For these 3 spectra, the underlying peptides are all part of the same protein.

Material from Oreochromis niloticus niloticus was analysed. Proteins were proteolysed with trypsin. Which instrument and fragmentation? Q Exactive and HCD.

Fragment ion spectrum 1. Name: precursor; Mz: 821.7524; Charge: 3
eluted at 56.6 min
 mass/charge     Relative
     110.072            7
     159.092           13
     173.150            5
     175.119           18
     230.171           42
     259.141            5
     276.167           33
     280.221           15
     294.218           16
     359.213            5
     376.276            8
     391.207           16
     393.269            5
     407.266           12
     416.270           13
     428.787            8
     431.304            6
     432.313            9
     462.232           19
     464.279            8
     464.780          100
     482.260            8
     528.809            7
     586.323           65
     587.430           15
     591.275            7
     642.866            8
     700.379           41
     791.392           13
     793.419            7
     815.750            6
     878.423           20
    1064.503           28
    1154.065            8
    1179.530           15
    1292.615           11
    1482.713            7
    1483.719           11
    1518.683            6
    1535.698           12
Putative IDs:
1. (tmt)-K(tmt)PEN(deam)QDIDWSSIEGETR, probability 0.99
Peak labels: 159.092 is immonium W; 175.119 is y1+; 230.171 is intact tag; 259.141 is y2-NH3+; 276.167 is y2+; 294.218 is b1++; 407.266 is b3++; 462.232 is y4+; 464.780 is b4++; 528.809 is b5++; 586.323 is b6++; 587.430 is b1+; 591.275 is y5+; 642.866 is b7++; 700.379 is b8++; 791.392 is y7+; 793.419 is b9++; 815.750 is p-H2O+++; 878.423 is y8+; 1064.503 is y9+; 1179.530 is y10+; 1292.615 is y11+; 1518.683 is y13-NH3+; 1535.698 is y13+

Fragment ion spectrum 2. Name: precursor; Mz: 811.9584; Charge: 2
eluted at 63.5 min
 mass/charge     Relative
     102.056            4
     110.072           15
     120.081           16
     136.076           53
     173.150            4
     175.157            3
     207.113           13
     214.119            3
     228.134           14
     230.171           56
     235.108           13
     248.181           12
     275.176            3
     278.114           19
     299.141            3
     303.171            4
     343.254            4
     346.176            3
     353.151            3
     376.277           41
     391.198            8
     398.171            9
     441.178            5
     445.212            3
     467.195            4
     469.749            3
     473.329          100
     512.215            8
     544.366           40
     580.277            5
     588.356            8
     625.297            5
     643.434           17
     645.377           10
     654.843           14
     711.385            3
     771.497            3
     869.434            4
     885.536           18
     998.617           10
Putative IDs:
1. AYYNLLNQVAPK(tmt), probability 0.99
Peak labels: 136.076 is immonium Y; 207.113 is a2+; 228.134 is internal NL; 230.171 is intact tag; 235.108 is b2+; 278.114 is internal YN; 376.277 is y1+; 391.198 is internal YNL; 398.171 is b3+; 441.178 is internal YYN; 473.329 is y2+; 512.215 is b4+; 544.366 is y3+; 625.297 is b5+; 643.434 is y4+; 771.497 is y5+; 885.536 is y6+; 998.617 is y7+

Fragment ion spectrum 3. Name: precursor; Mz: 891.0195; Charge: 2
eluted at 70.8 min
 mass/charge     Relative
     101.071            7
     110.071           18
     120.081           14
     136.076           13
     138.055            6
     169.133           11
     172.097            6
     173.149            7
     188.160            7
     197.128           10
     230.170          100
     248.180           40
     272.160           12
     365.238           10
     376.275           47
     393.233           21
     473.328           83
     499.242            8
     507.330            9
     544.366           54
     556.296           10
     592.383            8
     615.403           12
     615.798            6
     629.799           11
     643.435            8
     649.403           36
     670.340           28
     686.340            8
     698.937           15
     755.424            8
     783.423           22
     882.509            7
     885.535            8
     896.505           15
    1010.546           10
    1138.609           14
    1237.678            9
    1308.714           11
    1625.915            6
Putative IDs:
1. (tmt)-YYNLLNQVAPK(tmt), probability 0.99
Peak labels: 101.071 is immonium Q; 136.076 is immonium Y; 230.170 is intact tag; 365.238 is a1+; 376.275 is y1+; 393.233 is b1+; 473.328 is y2+; 544.366 is y3+; 556.296 is b2+; 643.435 is y4+; 670.340 is b3+; 755.424 is a4+; 783.423 is b4+; 882.509 is p-NH3++; 885.535 is y6+; 896.505 is b5+; 1010.546 is b6+; 1138.609 is b7+; 1237.678 is b8+; 1308.714 is b9+

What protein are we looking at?
Lymphocyte cytosolic protein 1 (L-plastin) (LCP1, A0A669DPK6).

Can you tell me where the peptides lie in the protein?
AYYNLLNQVAPK (304-315), YYNLLNQVAPK (305-315), KPENQDIDWSSIEGETR (385-401).

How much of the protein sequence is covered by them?
5% of the protein: 29 of 631 residues.